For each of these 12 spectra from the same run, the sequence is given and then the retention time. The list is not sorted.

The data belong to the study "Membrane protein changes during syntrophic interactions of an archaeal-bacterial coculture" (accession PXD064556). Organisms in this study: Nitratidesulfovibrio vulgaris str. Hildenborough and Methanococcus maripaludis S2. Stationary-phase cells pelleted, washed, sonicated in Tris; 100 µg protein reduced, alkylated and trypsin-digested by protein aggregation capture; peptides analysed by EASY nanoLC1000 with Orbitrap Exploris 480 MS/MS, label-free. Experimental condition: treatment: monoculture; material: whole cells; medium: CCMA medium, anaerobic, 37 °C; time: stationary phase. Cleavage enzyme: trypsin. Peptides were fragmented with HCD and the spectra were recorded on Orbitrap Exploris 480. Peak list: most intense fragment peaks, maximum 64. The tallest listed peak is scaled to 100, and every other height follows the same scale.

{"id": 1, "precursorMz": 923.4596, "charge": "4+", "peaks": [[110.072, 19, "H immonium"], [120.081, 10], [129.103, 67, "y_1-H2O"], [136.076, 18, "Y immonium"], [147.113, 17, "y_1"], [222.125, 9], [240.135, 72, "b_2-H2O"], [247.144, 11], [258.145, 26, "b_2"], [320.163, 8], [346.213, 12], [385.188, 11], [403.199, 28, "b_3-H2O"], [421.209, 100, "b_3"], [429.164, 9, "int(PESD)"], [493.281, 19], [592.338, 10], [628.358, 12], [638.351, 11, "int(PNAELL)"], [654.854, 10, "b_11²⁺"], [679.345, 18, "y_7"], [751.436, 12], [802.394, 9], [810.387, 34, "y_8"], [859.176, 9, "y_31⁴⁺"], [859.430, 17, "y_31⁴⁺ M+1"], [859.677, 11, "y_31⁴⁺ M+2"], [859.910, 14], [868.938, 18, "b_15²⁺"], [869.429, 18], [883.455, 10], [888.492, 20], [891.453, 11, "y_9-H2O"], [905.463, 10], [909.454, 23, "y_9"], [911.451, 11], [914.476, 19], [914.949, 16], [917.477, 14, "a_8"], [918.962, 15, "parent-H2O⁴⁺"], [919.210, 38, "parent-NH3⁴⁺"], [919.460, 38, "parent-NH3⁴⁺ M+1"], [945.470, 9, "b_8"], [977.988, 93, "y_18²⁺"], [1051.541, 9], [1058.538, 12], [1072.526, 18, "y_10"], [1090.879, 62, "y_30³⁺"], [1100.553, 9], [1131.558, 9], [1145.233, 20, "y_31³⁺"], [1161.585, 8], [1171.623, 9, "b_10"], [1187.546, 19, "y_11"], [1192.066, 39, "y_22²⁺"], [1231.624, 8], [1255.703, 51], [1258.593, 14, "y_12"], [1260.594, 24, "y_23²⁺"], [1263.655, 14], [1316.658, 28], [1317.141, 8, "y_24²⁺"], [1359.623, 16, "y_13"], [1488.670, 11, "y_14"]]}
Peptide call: EKYPNAELLIHPESDPKLQETADYVMSTGGMVK
Chance of being right: 99%
Could also be: none
Eluted at 34.9 min

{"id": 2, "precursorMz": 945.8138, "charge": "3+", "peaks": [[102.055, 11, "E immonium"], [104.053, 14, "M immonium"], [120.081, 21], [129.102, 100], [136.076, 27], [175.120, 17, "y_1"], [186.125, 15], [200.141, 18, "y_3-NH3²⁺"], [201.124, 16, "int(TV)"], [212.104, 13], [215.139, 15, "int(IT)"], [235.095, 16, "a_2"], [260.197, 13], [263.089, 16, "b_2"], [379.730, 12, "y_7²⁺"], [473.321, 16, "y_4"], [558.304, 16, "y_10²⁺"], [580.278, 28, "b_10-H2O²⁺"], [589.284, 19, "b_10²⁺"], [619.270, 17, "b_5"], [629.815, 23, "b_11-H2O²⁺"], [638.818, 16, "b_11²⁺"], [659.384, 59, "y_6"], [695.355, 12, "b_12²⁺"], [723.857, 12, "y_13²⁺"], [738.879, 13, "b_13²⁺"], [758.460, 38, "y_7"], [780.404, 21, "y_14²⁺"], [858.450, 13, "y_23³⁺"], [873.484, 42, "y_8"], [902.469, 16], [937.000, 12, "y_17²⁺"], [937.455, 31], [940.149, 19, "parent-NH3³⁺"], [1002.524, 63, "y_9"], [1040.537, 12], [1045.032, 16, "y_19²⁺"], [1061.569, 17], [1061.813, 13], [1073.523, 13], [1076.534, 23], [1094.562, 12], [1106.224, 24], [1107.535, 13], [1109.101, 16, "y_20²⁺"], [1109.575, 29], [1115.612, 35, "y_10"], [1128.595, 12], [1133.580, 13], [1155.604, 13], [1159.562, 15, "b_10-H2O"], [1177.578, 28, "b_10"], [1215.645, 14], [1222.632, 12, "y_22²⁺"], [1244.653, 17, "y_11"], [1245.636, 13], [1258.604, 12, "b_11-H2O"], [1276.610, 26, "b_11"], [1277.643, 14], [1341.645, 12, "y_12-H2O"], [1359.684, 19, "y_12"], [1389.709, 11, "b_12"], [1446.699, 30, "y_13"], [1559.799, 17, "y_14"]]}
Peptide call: MMENLKSEITVLSDELEDVGEGLKR
Chance of being right: 99%
Could also be: none
Eluted at 49.5 min

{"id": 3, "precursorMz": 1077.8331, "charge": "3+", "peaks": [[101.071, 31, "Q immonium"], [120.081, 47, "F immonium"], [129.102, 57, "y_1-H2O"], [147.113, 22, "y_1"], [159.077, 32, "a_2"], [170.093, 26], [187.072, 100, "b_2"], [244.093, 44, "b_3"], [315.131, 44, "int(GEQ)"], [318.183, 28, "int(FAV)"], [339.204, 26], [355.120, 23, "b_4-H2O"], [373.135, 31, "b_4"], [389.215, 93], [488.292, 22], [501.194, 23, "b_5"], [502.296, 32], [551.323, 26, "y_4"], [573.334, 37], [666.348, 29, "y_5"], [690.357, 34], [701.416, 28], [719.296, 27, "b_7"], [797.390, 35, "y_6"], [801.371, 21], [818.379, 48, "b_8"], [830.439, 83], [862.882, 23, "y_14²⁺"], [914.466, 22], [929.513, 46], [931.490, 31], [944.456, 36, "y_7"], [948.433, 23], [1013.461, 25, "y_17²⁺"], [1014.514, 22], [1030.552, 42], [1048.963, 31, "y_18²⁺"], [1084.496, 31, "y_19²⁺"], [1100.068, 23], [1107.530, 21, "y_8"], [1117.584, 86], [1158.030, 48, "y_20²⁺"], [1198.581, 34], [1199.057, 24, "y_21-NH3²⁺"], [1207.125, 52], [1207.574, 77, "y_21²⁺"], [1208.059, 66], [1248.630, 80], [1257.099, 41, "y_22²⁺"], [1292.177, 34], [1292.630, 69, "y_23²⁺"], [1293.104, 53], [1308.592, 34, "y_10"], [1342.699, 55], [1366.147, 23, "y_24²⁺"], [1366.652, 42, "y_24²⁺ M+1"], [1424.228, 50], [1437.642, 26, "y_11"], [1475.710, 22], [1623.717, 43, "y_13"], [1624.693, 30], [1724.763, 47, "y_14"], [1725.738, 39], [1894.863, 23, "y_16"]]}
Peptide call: GEGEQFAVVFAAMGITGEESNYFMDEFKK
Chance of being right: 99%
Could also be: none
Probable second peptide in the scan: QLKEDGFIFVDNGNEETPSKFPEISQIMSTVEQALNQK, 4+, precursor 1078.54. Ions: y_3 389.215, y_5 573.334, y_7 830.439, y_8 929.513, b_8 931.490, y_9 1030.552, y_10 1117.584, y_11 1248.630
Eluted at 55.1 min

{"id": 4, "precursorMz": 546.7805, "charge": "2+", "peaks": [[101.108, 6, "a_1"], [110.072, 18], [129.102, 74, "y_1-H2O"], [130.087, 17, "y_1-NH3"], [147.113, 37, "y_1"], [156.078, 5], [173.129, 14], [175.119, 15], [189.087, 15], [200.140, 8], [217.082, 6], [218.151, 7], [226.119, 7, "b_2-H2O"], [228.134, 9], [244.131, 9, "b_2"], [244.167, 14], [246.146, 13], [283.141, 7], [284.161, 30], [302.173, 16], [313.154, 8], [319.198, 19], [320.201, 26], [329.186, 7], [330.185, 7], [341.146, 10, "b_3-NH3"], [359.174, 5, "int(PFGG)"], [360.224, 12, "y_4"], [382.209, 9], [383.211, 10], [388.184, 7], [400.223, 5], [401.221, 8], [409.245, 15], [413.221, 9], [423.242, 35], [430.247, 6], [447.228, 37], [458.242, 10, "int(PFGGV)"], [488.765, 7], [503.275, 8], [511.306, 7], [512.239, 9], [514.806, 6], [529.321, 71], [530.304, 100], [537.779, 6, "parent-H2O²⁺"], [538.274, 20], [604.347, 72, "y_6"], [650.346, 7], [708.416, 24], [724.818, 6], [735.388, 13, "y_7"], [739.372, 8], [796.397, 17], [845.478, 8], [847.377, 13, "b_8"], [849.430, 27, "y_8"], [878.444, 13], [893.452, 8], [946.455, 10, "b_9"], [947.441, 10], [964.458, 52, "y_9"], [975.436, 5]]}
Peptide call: KDNMPFGGVK
Chance of being right: 99%
Could also be: none
Eluted at 16.7 min

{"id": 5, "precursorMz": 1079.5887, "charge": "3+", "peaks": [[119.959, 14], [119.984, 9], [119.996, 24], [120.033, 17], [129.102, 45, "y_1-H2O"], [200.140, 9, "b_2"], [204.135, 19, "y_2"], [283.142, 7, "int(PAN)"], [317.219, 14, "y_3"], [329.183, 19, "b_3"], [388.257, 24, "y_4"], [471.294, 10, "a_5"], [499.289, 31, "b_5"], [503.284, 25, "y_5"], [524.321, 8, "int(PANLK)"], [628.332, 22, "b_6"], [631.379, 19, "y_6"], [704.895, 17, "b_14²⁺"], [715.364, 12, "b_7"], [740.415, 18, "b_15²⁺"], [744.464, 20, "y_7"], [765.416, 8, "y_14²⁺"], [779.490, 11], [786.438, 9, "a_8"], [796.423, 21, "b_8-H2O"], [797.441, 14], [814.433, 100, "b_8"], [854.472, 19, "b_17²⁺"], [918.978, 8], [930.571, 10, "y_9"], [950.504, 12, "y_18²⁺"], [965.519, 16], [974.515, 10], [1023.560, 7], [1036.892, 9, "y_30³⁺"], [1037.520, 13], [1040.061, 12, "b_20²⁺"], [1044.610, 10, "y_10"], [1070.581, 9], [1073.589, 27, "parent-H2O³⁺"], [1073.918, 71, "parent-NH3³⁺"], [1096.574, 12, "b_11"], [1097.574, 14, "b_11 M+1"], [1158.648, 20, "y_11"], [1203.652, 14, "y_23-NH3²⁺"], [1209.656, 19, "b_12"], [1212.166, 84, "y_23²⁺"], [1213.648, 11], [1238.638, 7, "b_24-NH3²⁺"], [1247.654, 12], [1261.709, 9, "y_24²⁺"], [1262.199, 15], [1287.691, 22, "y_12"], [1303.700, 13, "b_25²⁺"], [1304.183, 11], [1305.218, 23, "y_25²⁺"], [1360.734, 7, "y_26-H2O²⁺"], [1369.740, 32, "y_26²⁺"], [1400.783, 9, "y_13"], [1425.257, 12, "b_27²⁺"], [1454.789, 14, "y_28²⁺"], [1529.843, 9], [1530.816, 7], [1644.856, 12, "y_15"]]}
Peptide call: KAEGIESVPANLKAALDELENNSVLKDALGK
Chance of being right: 99%
Could also be: none
Eluted at 47.6 min

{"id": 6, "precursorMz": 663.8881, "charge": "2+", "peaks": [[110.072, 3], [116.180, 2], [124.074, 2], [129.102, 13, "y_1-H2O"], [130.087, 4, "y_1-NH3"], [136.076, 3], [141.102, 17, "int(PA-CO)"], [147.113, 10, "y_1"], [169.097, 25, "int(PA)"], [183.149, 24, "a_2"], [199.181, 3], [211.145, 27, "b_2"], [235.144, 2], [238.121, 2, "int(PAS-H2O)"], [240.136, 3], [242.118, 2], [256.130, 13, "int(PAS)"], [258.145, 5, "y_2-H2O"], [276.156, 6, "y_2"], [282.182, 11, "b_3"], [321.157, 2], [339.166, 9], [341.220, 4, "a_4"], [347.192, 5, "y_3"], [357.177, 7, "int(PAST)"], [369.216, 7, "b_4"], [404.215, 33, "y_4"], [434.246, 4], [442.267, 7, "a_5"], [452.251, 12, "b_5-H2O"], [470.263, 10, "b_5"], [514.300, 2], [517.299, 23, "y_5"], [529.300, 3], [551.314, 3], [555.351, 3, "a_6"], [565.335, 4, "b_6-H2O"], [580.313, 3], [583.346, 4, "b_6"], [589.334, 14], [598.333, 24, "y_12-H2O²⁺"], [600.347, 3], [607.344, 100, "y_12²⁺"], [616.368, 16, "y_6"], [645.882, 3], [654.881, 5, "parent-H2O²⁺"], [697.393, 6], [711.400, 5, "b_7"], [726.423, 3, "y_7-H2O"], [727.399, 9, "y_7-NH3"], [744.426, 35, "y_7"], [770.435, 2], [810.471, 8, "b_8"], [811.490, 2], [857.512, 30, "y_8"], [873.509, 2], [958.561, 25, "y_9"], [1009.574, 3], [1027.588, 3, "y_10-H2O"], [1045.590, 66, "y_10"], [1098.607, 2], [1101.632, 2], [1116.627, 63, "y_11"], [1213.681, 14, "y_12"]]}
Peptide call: LPASTIQVIGAEK
Chance of being right: 99%
Could also be: none
Eluted at 25.1 min

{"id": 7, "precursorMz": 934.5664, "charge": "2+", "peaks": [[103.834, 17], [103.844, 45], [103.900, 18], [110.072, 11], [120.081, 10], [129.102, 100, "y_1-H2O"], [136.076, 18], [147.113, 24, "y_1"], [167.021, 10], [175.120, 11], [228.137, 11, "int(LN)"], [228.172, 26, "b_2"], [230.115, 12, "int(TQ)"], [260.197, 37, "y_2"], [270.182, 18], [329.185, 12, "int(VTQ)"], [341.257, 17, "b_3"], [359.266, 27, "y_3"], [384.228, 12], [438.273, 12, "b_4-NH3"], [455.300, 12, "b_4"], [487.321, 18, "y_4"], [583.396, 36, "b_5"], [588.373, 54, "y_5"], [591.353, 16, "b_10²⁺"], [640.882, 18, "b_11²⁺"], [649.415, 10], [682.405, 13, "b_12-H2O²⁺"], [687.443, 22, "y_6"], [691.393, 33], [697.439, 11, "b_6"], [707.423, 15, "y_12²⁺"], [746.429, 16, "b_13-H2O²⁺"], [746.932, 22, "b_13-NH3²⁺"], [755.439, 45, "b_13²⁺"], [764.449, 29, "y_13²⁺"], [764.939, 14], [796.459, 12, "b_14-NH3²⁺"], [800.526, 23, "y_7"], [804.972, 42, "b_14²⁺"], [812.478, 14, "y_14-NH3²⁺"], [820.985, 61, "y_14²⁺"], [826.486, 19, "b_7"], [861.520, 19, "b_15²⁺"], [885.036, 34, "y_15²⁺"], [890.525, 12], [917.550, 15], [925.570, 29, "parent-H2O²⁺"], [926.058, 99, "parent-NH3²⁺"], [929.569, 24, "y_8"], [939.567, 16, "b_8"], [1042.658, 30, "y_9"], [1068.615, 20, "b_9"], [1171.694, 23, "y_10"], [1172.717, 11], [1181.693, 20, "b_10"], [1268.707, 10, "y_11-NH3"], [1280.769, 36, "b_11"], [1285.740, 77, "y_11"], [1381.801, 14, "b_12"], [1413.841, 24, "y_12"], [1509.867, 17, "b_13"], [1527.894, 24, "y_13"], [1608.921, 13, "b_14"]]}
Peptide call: VKLNKNELELVTQVLK
Chance of being right: 99%
Could also be: none
Eluted at 32.2 min

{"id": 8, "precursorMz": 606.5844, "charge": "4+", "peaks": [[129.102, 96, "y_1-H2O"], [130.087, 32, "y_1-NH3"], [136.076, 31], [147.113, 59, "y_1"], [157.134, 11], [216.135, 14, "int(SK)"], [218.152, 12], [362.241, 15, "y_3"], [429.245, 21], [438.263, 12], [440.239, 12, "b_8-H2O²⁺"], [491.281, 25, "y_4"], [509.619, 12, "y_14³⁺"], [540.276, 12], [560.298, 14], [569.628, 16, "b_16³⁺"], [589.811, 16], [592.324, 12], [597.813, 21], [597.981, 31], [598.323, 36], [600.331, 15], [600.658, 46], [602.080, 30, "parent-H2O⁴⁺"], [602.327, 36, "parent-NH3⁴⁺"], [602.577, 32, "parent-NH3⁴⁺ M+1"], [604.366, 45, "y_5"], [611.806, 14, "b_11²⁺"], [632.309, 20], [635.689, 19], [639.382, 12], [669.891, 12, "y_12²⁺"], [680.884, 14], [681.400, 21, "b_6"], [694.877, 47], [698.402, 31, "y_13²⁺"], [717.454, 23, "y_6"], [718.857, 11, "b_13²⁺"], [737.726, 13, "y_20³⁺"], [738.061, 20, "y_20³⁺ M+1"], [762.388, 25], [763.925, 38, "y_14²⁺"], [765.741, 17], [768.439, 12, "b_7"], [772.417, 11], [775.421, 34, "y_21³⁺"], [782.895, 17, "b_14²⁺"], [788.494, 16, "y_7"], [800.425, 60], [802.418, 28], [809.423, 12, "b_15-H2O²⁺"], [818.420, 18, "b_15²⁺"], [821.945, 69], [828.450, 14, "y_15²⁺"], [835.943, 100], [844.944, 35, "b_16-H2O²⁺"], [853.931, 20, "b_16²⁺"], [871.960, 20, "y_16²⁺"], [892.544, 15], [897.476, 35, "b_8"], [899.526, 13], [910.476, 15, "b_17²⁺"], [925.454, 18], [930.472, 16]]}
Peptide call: VLRPSQSEMGHVDKAALLESKK
Chance of being right: 99%
Could also be: none
Eluted at 16.2 min

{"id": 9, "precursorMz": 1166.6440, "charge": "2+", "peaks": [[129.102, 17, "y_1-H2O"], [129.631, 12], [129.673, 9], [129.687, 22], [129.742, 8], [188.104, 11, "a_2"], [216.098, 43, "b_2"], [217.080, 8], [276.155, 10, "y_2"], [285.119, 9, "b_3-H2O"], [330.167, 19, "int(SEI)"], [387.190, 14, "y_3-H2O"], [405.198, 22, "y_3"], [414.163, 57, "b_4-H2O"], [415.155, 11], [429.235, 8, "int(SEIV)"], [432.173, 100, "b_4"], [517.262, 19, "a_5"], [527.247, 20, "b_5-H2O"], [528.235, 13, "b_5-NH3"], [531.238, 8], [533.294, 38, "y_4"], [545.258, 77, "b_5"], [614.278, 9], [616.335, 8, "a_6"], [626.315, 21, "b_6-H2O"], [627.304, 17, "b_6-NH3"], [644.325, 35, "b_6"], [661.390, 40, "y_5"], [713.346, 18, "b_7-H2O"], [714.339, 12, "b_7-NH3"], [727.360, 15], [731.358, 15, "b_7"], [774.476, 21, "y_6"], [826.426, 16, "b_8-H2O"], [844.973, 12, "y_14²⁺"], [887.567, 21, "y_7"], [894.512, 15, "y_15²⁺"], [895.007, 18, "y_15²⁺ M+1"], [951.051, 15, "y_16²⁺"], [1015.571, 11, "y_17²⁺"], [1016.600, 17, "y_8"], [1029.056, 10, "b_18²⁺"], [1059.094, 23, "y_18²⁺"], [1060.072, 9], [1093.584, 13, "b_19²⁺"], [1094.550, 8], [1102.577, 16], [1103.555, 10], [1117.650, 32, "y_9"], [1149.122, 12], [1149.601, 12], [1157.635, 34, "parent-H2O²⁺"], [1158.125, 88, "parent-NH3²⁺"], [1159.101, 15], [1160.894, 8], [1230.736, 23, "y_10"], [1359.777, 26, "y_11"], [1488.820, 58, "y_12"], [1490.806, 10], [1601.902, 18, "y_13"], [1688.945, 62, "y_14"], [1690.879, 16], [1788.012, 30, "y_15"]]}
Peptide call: NTSEIVSIEELTELLKKEEK
Chance of being right: 90%
Could also be: none
Eluted at 39.9 min

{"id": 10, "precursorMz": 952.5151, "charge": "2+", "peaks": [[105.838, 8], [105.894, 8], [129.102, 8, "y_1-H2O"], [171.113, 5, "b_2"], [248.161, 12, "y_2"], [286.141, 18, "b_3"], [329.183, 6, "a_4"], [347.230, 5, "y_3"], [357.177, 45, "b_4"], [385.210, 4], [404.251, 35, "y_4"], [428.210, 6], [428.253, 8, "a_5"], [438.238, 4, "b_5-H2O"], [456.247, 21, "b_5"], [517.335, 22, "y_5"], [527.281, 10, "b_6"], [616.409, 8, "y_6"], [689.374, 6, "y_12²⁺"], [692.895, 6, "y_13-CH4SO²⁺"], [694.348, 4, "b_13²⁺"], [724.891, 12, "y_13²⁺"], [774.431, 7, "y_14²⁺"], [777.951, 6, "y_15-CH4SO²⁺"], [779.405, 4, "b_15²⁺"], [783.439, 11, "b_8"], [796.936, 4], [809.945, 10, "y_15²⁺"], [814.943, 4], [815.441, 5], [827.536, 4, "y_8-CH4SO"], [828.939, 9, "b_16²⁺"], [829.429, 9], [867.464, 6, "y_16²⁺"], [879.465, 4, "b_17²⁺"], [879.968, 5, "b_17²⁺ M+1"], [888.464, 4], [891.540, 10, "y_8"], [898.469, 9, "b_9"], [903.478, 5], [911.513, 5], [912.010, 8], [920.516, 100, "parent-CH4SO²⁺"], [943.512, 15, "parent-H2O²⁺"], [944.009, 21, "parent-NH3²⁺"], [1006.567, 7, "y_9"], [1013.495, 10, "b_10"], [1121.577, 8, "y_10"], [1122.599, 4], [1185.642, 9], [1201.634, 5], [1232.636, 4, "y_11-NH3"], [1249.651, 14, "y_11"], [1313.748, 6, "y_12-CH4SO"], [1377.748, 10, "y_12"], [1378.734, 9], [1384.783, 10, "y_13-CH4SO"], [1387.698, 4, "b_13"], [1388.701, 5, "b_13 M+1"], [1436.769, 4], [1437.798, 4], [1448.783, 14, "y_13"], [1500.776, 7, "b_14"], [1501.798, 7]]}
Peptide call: VADAVAKQDDM[Oxidation]KVIGVTK
Chance of being right: 99%
Could also be: none
Eluted at 12.7 min

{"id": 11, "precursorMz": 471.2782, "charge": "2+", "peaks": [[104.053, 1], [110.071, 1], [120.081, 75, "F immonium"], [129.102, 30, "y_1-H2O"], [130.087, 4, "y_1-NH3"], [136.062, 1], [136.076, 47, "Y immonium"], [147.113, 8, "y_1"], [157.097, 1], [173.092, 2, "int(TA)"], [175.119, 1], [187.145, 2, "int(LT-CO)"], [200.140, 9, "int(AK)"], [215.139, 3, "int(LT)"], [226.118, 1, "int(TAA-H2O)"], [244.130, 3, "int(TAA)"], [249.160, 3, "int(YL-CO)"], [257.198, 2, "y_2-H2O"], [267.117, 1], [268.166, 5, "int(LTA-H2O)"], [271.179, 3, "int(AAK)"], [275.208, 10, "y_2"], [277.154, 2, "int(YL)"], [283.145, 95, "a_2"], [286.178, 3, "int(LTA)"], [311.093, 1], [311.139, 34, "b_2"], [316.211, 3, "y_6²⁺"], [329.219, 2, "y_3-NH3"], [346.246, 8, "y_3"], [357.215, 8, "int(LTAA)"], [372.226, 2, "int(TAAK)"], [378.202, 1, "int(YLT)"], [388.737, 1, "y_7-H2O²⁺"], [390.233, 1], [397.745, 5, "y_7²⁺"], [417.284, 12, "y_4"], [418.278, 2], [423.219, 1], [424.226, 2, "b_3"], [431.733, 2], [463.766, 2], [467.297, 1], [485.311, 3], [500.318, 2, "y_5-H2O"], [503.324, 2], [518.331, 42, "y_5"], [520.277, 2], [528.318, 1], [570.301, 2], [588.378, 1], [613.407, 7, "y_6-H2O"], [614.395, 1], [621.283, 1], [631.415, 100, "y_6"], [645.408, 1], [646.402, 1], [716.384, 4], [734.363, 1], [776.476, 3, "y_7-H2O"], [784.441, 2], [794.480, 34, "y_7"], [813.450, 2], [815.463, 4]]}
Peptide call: FYLTAAKK
Chance of being right: 99%
Could also be: none
Eluted at 14.6 min

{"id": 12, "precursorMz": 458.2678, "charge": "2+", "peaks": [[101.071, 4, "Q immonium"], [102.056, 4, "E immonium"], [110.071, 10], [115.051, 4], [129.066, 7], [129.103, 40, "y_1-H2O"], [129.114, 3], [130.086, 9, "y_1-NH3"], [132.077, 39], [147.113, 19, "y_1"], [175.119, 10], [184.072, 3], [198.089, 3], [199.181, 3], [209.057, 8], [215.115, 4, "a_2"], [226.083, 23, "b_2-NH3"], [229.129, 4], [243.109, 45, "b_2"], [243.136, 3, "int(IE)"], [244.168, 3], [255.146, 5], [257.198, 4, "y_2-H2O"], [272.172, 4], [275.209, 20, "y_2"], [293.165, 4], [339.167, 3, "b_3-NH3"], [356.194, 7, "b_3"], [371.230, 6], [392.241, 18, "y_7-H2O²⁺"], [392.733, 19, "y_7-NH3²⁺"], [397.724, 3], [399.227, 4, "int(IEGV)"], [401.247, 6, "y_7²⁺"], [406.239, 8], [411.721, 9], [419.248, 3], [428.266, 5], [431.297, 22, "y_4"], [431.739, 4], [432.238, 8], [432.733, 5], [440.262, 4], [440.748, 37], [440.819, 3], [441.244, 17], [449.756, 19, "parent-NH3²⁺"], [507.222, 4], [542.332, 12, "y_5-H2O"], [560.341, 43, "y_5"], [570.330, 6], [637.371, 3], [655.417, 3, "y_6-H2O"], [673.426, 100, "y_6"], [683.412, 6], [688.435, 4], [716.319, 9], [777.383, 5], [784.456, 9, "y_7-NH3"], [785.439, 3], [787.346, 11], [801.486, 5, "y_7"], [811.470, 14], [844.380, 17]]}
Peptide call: NQIEGVKK
Chance of being right: 99%
Could also be: none
Eluted at 7.3 min